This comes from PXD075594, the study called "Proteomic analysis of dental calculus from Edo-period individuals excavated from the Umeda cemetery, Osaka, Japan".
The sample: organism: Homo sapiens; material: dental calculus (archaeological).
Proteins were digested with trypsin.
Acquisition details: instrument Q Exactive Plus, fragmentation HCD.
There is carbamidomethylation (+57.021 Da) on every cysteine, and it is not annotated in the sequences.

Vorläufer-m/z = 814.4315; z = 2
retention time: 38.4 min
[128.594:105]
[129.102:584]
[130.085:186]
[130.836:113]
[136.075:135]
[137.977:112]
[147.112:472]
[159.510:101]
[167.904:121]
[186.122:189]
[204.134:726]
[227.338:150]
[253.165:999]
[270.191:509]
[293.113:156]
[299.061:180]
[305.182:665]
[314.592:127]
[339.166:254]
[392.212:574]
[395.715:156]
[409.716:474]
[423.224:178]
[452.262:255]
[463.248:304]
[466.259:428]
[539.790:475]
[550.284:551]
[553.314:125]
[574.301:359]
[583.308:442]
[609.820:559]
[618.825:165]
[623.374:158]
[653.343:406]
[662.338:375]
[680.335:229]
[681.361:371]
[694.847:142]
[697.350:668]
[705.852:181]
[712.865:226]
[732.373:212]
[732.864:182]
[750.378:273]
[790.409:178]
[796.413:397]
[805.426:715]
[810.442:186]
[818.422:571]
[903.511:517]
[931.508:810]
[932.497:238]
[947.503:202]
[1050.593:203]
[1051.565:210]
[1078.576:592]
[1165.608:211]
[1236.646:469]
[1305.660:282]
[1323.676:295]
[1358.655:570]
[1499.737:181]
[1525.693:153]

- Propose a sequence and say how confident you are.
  {"IRPGQEHIFSASTGK": "99%"}

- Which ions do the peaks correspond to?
  129.102: y1-H2O
130.085: y1-NH3
147.112: y1
186.122: y2-H2O
204.134: y2
253.165: b2-NH3
270.191: b2
305.182: y3
392.212: y4
409.716: b7^2+
463.248: y5
466.259: b8^2+
539.790: b9^2+
550.284: y6
574.301: b10-H2O^2+
583.308: b10^2+
609.820: b11-H2O^2+
618.825: b11^2+
653.343: b12-H2O^2+
662.338: b12^2+
681.361: b6
697.350: y7
712.865: b13^2+
732.373: b14-H2O^2+
732.864: b14-NH3^2+
805.426: precursor-H2O^2+
810.442: y8
818.422: b7
903.511: a8
931.508: b8
1078.576: b9
1165.608: b10
1236.646: b11
1305.660: b12-H2O
1323.676: b12
1358.655: y13